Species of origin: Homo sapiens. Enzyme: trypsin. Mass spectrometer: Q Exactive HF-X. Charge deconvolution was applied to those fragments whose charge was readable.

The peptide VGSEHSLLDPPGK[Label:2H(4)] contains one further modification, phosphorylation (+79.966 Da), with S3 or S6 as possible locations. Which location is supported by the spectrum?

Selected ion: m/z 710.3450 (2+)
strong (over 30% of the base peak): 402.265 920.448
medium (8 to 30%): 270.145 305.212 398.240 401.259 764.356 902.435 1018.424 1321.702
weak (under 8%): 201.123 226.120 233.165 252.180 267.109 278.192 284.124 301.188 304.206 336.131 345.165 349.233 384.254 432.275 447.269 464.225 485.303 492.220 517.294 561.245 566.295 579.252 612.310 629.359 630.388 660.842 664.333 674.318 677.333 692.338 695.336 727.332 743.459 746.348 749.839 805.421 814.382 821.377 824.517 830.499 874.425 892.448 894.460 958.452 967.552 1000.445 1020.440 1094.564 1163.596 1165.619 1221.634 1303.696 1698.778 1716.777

The fragment evidence, y8 at 830.499 and y9 at 967.552, agrees with S3 but not with S6. The modification resides on S3; written in full, VGS[Phospho]EHSLLDPPGK[Label:2H(4)].

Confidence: 0.98
Annotated peaks: 201.123: internal SL, 226.120: b3-98, 267.109: internal EH, 305.212: y3, 384.254: y4-18, 402.265: y4, 492.220: b5-98, 517.294: y5, 579.252: b6-98, 692.338: b7-98, 743.459: y7, 805.421: b8-98, 830.499: y8, 920.448: b9-98, 967.552: y9, 1018.424: b9, 1165.619: y11-98